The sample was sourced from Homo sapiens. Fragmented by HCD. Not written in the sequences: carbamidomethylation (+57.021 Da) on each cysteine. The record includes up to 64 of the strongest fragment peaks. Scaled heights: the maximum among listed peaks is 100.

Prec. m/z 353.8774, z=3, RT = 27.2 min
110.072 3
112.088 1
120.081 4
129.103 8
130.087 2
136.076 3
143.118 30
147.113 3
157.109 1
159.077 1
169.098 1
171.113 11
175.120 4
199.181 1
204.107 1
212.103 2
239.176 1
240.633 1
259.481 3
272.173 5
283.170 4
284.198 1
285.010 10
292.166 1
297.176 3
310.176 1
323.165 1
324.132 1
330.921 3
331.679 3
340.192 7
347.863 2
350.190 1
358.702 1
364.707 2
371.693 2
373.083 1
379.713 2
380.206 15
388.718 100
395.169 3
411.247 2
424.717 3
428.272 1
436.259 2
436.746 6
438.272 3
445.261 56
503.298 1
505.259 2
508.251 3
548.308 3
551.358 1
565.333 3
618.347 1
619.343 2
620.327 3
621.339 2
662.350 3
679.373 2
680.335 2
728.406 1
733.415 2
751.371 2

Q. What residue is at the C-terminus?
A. Residue: arginine (R).

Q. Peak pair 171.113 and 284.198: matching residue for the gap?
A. For a gap of 113.085, the match is leucine or isoleucine (L/I), with residue mass 113.084.

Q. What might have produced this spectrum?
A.
- GLLPNHRPR	0.99

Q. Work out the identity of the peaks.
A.
mz,ion
110.072,imm H
112.088,imm R-17
143.118,a2
157.109,y1-18
171.113,b2
175.120,y1
212.103,internal PN
259.481,y6^3
272.173,y2
283.170,y4^2
284.198,b3
297.176,y7^3
331.679,y5-17^2
340.192,y5^2
380.206,y6-17^2
388.718,y6^2
411.247,y3-17
428.272,y3
436.746,y7-17^2
438.272,internal LLPN
445.261,y7^2
548.308,y4-17
565.333,y4
662.350,y5-17
679.373,y5